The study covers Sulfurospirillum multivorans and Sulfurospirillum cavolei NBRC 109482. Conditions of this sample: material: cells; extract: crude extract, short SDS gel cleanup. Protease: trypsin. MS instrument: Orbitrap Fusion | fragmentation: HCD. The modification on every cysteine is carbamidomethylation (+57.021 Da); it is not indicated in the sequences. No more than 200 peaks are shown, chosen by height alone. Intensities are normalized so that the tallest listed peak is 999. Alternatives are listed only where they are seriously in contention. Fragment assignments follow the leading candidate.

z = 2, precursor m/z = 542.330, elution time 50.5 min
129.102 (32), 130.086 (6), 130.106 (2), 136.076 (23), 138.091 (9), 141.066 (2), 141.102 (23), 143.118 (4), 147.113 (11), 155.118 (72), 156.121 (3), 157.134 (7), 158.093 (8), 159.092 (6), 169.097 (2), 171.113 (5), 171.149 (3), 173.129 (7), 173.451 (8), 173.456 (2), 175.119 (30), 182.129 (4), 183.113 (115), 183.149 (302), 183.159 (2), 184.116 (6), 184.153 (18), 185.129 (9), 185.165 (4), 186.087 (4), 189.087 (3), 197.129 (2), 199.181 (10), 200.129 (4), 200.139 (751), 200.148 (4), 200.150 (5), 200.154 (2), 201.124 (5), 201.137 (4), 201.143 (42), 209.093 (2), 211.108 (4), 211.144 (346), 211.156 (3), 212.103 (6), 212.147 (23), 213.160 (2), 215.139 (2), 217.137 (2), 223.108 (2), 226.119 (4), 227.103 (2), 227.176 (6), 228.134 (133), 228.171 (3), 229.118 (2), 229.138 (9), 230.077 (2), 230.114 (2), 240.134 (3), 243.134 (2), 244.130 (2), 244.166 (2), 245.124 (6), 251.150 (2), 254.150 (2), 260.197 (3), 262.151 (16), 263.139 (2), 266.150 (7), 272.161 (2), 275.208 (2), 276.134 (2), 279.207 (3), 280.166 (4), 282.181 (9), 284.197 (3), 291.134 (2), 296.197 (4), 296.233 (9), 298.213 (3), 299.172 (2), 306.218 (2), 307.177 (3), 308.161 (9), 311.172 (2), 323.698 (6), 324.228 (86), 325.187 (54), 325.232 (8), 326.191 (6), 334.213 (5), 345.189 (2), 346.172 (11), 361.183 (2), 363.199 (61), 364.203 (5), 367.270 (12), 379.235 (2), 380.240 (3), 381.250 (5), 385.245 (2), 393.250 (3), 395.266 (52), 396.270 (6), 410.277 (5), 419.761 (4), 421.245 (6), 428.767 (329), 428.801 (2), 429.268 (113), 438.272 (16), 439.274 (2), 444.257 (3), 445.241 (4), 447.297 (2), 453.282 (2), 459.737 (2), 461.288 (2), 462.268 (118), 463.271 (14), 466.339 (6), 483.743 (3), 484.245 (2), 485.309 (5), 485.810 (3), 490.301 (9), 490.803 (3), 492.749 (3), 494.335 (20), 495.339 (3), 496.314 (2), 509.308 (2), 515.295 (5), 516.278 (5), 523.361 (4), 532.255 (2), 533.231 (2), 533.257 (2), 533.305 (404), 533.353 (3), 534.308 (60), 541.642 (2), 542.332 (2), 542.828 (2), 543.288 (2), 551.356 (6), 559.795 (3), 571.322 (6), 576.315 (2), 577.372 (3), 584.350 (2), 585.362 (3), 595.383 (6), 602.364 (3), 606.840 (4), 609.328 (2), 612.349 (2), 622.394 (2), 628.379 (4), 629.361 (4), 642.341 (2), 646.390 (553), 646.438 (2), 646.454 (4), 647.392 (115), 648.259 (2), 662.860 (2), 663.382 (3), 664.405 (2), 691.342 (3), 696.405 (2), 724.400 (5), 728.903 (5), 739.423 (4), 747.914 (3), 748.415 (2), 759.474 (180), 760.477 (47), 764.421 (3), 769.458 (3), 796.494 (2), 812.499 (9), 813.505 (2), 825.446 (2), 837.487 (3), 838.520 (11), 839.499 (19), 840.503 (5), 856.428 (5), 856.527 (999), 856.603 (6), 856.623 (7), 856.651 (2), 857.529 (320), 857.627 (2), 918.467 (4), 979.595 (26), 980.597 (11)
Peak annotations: 175.12 is y1 +R, 262.15 is y2 +S, 363.20 is y3 +T, 462.27 is y4 +V, 533.31 is y5 +A, 646.39 is y6 +I, 323.70 is y6^2, 759.47 is y7 +L, 380.24 is y7^2, 856.53 is y8 +P, 428.77 is y8^2, 485.31 is y9^2 +L, 228.13 is b2 +NL, 325.19 is b3 +P, 438.27 is b4 +L, 551.36 is b5 +I, 622.39 is b6 +A, 158.09 is y1-NH3, 245.12 is y2-NH3, 345.19 is y3-H2O, 346.17 is y3-NH3, 444.26 is y4-H2O, 445.24 is y4-NH3, 515.30 is y5-H2O, 516.28 is y5-NH3, 628.38 is y6-H2O, 629.36 is y6-NH3, 838.52 is y8-H2O, 839.50 is y8-NH3, 419.76 is y8-H2O^2, 211.11 is b2-NH3, 307.18 is b3-H2O, 308.16 is b3-NH3, 421.25 is b4-NH3, 200.14 is a2, 410.28 is a4, 523.36 is a5, 542.33 is parent^2, 143.12 is internal-AV-CO, 157.13 is internal-IA-CO, 171.11 is internal-AV, 173.13 is internal-VT-CO, 183.11 is internal-VT-H2O, 183.15 is internal-LP-CO, 185.13 is internal-IA, 189.09 is internal-TS, 199.18 is internal-LI-CO, 201.12 is internal-VT, 211.14 is internal-LP, 227.18 is internal-LI, 254.15 is internal-AVT-H2O, 272.16 is internal-AVT, 284.20 is internal-IAV, 298.21 is internal-LIA, 324.23 is internal-LPL, 385.25 is internal-IAVT, 395.27 is internal-PLIA, 494.34 is internal-PLIAV, 595.38 is internal-PLIAVT, 184.12 is internal-VT-H2O 13C, 184.15 is internal-LP-CO 13C, 212.15 is internal-LP 13C, 229.14 is b2 13C, 325.23 is internal-LPL 13C, 326.19 is b3 13C, 364.20 is y3 13C, 396.27 is internal-PLIA 13C, 429.27 is y8^2 13C, 439.27 is b4 13C, 463.27 is y4 13C, 485.81 is y9^2 13C, 495.34 is internal-PLIAV 13C, 534.31 is y5 13C, 647.39 is y6 13C, 760.48 is y7 13C, 840.50 is y8-NH3 13C
Call: NLPLIAVTSR, almost certain
Chemical formula: C48H86N14O14; Share of listed intensity explained: 85%; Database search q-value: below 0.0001; Precursor neutral mass: 1082.645 Da; Order not shown by the fragments: none